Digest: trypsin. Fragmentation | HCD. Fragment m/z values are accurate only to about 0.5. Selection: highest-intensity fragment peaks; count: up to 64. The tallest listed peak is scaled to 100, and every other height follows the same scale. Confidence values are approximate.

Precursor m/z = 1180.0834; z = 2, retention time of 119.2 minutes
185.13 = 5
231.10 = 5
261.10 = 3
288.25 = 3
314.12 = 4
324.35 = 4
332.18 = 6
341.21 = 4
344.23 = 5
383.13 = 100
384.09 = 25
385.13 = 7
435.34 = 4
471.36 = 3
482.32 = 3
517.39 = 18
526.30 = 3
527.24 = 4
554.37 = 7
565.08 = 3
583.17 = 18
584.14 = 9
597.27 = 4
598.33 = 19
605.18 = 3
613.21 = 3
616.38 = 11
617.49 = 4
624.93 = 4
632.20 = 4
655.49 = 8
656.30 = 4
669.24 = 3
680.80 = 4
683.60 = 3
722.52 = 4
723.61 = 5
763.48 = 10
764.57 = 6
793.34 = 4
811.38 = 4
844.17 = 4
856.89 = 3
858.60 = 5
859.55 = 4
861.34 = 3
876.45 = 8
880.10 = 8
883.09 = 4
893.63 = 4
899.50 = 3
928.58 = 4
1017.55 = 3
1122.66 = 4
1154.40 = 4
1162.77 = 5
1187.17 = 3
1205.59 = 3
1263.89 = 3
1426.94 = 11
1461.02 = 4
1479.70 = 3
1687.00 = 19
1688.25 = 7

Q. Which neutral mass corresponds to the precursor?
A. Computed: 2358.152 Da. Method: (m/z − 1.00728) × 2.

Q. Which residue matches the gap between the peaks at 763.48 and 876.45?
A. That is a gap of 112.97, so it matches leucine or isoleucine (L/I) (residue mass 113.08).

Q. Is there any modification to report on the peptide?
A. The answer is yes: cyclisation to pyroglutamate on the N-terminus.

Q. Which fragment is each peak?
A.
324.35,b3
332.18,y3
471.36,b4
517.39,y5
554.37,b5-H2O
598.33,y6-H2O
616.38,y6
617.49,y6 13C
655.49,b6-H2O
763.48,y7
764.57,y7 13C
844.17,y15 2+
858.60,y8-H2O
876.45,y8
1017.55,y10-NH3
1426.94,y13
1687.00,y15

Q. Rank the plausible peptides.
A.
  [Gln->pyro-Glu]-QVLFTTPYYDNSALFVGQQGK: 99%

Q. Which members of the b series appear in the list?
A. b3 and b4.

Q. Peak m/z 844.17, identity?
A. The peak at m/z 844.17 is assigned to y15 2+, which represents the last 15 residues (PYYDNSALFVGQQGK), charge 2+.